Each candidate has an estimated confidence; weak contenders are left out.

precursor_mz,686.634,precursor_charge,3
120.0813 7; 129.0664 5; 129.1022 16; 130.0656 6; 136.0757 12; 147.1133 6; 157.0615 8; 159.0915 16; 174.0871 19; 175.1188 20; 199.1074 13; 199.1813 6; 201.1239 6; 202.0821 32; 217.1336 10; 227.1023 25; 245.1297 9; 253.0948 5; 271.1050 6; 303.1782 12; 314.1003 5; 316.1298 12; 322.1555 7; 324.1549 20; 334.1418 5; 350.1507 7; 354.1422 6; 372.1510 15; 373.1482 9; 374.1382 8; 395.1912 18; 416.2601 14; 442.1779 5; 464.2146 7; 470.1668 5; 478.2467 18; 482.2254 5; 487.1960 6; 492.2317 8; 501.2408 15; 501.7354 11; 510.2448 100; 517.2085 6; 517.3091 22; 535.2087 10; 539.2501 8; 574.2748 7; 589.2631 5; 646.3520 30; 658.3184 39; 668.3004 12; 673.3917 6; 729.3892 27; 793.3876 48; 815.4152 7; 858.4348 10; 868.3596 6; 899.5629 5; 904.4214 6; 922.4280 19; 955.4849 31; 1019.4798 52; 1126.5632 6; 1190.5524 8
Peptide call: NSSTYWEGNPEM[+15.9949]ETLQR, very high, 99%
PTMs: oxidation on M12; Calculated monoisotopic mass: 2056.8796 Da; Matched intensity: 69%; Bond coverage: 10 of 16; Protein's organism: Homo sapiens
Peaks accounted for: 136.0757 -> immonium Y, 159.0915 -> immonium W, 174.0871 -> a2, 175.1188 -> y1, 199.1074 -> internal PE-CO, 202.0821 -> b2, 227.1023 -> internal PE, 271.1050 -> b3-H2O, 303.1782 -> y2, 316.1298 -> internal WE, 322.1555 -> internal YW-CO, 350.1507 -> internal YW, 372.1510 -> b4-H2O, 373.1482 -> internal WEG, 374.1382 -> internal PEM[+15.9949], 416.2601 -> y3, 478.2467 -> y8-CH4SO^2, 487.1960 -> internal WEGN, 501.2408 -> y8-H2O^2, 501.7354 -> y8-NH3^2, 510.2448 -> y8^2, 517.3091 -> y4, 646.3520 -> y5, 729.3892 -> y6-CH4SO, 793.3876 -> y6, 858.4348 -> y7-CH4SO, 904.4214 -> y7-H2O, 922.4280 -> y7, 955.4849 -> y8-CH4SO, 1019.4798 -> y8, 1190.5524 -> y10

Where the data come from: The material is from Homo sapiens. Proteolysis was carried out with trypsin. Fragmentation was done with HCD.